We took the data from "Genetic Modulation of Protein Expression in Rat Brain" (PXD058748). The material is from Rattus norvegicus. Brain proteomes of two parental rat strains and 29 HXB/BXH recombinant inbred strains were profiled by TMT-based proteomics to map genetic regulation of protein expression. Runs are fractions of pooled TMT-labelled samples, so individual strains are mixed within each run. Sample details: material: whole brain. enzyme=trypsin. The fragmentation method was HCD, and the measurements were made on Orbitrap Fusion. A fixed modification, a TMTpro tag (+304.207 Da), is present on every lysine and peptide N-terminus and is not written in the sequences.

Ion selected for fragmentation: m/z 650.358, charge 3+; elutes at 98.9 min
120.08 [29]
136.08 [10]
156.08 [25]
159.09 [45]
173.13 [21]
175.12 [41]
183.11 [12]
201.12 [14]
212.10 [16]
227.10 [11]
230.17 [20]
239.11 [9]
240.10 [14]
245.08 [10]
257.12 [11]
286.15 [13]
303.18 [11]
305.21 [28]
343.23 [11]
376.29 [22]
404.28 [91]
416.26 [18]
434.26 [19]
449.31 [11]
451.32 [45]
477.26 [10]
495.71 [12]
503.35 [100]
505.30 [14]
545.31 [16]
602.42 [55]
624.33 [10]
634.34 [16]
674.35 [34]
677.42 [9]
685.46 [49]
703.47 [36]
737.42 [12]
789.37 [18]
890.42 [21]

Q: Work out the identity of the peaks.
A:
| m/z | ion |
|---|---|
| 175.12 | y(1) |
| 303.18 | y(2) |
| 416.26 | y(3) |
| 545.31 | y(4) |
| 674.35 | y(5) |
| 789.37 | y(6) |
| 890.42 | y(7) |
| 404.28 | b(1) |
| 503.35 | b(2) |
| 602.42 | b(3) |
| 703.47 | b(4) |
| 286.15 | y(2)-NH3 |
| 685.46 | b(4)-H2O |
| 376.29 | a(1) |
| 173.13 | internal-VT-CO |
| 183.11 | internal-VT-H2O |
| 201.12 | internal-VT |
| 245.08 | internal-DE |
| 305.21 | intact tag |

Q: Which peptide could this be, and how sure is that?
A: VVVTVEQTDEELQR (high)

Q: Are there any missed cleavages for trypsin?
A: Missed sites: 0.

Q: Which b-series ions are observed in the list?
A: b1, b2, b3 and b4.

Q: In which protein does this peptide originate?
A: Serine palmitoyltransferase 1 (Sptlc1, D4A2H2), residues 446 to 459.